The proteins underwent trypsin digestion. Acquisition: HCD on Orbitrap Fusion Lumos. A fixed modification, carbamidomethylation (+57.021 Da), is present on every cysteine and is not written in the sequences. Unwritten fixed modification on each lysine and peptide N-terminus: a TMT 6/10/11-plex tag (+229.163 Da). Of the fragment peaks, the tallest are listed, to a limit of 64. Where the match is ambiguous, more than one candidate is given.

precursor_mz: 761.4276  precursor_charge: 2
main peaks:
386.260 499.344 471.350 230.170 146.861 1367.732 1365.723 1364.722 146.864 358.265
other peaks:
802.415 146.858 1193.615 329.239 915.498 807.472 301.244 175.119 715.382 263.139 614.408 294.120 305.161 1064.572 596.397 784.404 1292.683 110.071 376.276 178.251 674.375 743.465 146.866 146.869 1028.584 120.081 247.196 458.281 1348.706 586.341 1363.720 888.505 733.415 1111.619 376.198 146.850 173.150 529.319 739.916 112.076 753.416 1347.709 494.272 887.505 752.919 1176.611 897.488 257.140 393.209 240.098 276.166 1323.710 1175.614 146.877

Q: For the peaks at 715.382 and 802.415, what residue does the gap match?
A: With a residue mass of 87.032, serine (S) matches the gap of 87.033.

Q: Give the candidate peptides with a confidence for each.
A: VEQESLLTAFR (almost certain)

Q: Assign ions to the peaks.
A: 120.081 -> immonium F, 175.119 -> y1, 230.170 -> cleaved tag, 301.244 -> a1, 305.161 -> y2-NH3, 329.239 -> b1, 376.198 -> y3-NH3, 458.281 -> b2, 494.272 -> y4, 586.341 -> b3, 715.382 -> b4, 752.919 -> precursor-NH3 2+, 753.416 -> precursor-NH3 2+ isotope, 784.404 -> b5-H2O, 802.415 -> b5, 807.472 -> y7, 887.505 -> a6, 897.488 -> b6-H2O, 915.498 -> b6, 1028.584 -> b7, 1064.572 -> y9, 1111.619 -> b8-H2O, 1175.614 -> y10-H2O, 1176.611 -> y10-H2O isotope, 1193.615 -> y10